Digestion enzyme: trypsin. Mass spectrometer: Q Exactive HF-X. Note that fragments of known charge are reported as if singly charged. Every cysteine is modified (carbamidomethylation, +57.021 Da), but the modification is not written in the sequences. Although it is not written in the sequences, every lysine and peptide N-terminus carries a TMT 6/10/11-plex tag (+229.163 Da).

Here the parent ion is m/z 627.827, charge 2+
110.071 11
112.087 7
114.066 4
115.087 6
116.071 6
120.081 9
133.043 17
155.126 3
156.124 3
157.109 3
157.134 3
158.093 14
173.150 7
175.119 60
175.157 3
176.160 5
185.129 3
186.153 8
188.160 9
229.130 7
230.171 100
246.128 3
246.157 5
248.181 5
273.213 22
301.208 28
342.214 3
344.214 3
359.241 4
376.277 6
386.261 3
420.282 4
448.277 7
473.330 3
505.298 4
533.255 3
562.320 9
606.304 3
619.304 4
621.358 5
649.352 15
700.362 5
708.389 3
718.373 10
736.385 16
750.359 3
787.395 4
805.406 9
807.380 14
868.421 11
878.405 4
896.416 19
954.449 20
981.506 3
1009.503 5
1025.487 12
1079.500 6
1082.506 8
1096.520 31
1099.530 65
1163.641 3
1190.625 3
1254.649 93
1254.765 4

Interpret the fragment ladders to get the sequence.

At charge 2+, a precursor m/z of 627.827 gives a neutral mass of 1253.639 Da.

From the C-terminus, the y series, with water plus one proton (19.018) as its origin:
y1 175.119: +156.101 = R
y2 246.157: +71.038 = A
y3 359.241: +113.084 = L/I
y5 606.304: +247.063 = maybe C(+57.02) + S; order not shown
y7 750.359: +144.055 = maybe G + S; order not shown
y8 807.380: +57.021 = G
y9 954.449: +147.069 = F
Gap between the last y ion and the whole peptide (MH+): 300.20 = A with the terminal +229.16

b series, read from the N-terminus, beginning at a proton (1.007):
b1 301.208: +300.201 = A with the terminal +229.16
b2 448.277: +147.069 = F
b3 505.298: +57.021 = G
b4 562.320: +57.022 = G
b5 649.352: +87.032 = S
b6 736.385: +87.033 = S
b7 896.416: +160.031 = C(+57.02)
b8 1009.503: +113.087 = L/I
Going from the last b ion to the whole peptide (MH+ minus water): 227.13 = maybe A + R, or L/I + N, or Q + V; order not shown

Match = AFGGSSCLAR, mass (calc.) = 1253.639 Da. The steps do not tell L from I, so the letters chosen there are not shown by the ladders.

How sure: 99%
Ion assignments:
175.119	y1
246.157	y2
359.241	y3
606.304	y5
750.359	y7
807.380	y8
954.449	y9
301.208	b1
448.277	b2
505.298	b3
562.320	b4
649.352	b5
736.385	b6
896.416	b7
1009.503	b8
157.109	y1-H2O
158.093	y1-NH3
229.130	y2-NH3
342.214	y3-NH3
718.373	b6-H2O
878.405	b7-H2O
273.213	a1
420.282	a2
621.358	a5
708.389	a6
868.421	a7
981.506	a8
1254.649	p
112.087	imm R-NH3
120.081	imm F
133.043	imm C(cam)
230.171	whole tag